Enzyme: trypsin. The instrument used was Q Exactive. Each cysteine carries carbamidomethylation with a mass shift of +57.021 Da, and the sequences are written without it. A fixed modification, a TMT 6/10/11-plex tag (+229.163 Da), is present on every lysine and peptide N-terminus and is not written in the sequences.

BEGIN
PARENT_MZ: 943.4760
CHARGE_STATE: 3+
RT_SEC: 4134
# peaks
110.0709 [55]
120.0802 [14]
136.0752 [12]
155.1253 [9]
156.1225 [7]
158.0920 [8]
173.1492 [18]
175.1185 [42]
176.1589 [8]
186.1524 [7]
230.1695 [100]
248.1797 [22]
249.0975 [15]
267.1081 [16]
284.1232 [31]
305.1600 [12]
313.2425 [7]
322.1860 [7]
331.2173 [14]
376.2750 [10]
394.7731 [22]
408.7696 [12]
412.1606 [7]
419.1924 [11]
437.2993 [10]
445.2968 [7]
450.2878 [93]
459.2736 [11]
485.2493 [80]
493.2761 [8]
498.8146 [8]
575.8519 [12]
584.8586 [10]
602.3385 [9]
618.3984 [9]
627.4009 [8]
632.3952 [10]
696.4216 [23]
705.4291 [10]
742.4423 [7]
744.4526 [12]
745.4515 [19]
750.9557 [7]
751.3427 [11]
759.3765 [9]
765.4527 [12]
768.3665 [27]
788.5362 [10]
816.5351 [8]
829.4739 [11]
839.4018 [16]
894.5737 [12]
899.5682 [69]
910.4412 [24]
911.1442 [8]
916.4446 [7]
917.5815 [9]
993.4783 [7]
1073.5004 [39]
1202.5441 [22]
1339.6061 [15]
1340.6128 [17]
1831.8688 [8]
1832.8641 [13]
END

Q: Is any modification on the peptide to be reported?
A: Yes, report phosphorylation on T4.

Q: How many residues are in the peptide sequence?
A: A total of 20 residues.

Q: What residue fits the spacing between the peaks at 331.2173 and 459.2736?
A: The peaks are 128.0563 apart, matching glutamine (Q) with residue mass 128.0586.

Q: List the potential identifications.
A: {"TQKT(+79.97)PPGLQHEYAAPADYFR": "almost certain, 99%"}

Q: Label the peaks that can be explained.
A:
m/z 110.0709: immonium H
m/z 120.0802: immonium F
m/z 136.0752: immonium Y
m/z 158.0920: y1-NH3
m/z 175.1185: y1
m/z 230.1695: intact tag
m/z 249.0975: HE-H2O internal
m/z 267.1081: HE internal
m/z 284.1232: PAD internal
m/z 305.1600: y2-NH3
m/z 322.1860: y2
m/z 331.2173: b1
m/z 408.7696: b3(2+)
m/z 450.2878: b4-H3PO4(2+)
m/z 459.2736: b2
m/z 485.2493: y3
m/z 493.2761: PPGLQ internal
m/z 498.8146: b5-H3PO4(2+)
m/z 575.8519: b7-H3PO4(2+)
m/z 632.3952: b8-H3PO4(2+)
m/z 696.4216: b9-H3PO4(2+)
m/z 751.3427: y6-NH3
m/z 768.3665: y6
m/z 788.5362: a3
m/z 816.5351: b3
m/z 829.4739: b11-H3PO4(2+)
m/z 839.4018: y7
m/z 899.5682: b4-H3PO4
m/z 910.4412: y8
m/z 916.4446: y16(2+)
m/z 1073.5004: y9
m/z 1202.5441: y10
m/z 1339.6061: y11
m/z 1340.6128: y11+i
m/z 1831.8688: y16
m/z 1832.8641: y16+i

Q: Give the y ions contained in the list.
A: y1, y2, y3, y6, y7, y8, y9, y10, y11 and y16.

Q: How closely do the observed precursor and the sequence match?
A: By calculation the m/z is 943.4773, which means an error of -1.4 ppm.

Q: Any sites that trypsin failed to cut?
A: Total missed: 1 (after K3).